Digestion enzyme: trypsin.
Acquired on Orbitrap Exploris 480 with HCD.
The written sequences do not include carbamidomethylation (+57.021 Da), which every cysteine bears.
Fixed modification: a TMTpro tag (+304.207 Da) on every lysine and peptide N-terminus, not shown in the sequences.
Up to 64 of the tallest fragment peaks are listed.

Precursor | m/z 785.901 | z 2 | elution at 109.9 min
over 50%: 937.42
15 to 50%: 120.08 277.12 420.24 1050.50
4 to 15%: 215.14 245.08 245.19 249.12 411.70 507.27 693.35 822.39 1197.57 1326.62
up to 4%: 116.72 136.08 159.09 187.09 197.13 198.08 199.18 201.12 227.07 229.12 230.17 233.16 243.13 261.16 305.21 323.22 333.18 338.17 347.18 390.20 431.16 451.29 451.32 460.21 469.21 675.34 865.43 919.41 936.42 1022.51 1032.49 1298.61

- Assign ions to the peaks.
  120.08 = imm(F) | 159.09 = imm(W) | 201.12 = internal DI-CO | 215.14 = internal EL-CO | 227.07 = internal ED-H2O | 229.12 = internal DI | 233.16 = internal IF-CO | 243.13 = internal EL | 245.08 = internal ED | 245.19 = y2 | 249.12 = internal FE-CO | 261.16 = internal IF | 277.12 = internal FE | 305.21 = tag ion | 390.20 = internal IFE | 420.24 = b1 | 431.16 = internal WED | 507.27 = b2 | 675.34 = b3-H2O | 693.35 = b3 | 822.39 = b4 | 919.41 = b5-H2O | 937.42 = b5 | 1022.51 = a6 | 1032.49 = b6-H2O | 1050.50 = b6 | 1197.57 = b7 | 1298.61 = a8 | 1326.62 = b8

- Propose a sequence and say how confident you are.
  DSWEDIFELL, high

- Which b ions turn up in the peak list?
  b1, b2, b3, b4, b5, b6, b7 and b8.

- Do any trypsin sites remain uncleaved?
  No, none.